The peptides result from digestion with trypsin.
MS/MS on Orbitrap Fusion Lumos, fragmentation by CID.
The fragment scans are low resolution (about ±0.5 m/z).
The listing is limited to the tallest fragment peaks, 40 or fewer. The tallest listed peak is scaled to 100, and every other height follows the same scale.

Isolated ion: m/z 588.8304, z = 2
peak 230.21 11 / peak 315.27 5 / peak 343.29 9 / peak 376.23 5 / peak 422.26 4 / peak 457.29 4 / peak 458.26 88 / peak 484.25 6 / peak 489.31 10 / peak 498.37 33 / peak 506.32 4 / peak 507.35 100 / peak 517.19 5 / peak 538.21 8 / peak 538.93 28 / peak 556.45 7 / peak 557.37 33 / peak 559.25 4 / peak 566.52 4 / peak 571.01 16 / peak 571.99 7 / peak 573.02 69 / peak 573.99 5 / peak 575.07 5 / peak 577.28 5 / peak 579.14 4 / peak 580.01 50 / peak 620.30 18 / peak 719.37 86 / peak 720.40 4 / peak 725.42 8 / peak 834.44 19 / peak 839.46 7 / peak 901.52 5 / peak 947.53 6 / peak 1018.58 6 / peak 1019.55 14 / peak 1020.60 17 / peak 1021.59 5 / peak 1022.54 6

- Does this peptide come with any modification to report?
  Yes: a TMT 6/10/11-plex tag on the N-terminus.

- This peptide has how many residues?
  It has 8 residues.

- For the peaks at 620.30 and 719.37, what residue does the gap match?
  Delta = 99.07; match: valine (V) (residue mass 99.07).

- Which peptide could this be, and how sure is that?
    [TMT6plex]-LNYVDPAR (95%)

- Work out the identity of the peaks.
  315.27 a1 | 343.29 b1 or y3 | 457.29 b2 | 458.26 y4 | 557.37 y5 | 580.01 p-H2O++ | 620.30 b3 | 719.37 b4 | 834.44 y7 or b5

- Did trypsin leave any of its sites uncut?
  It has none.

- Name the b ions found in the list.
  b2, b3 and b4.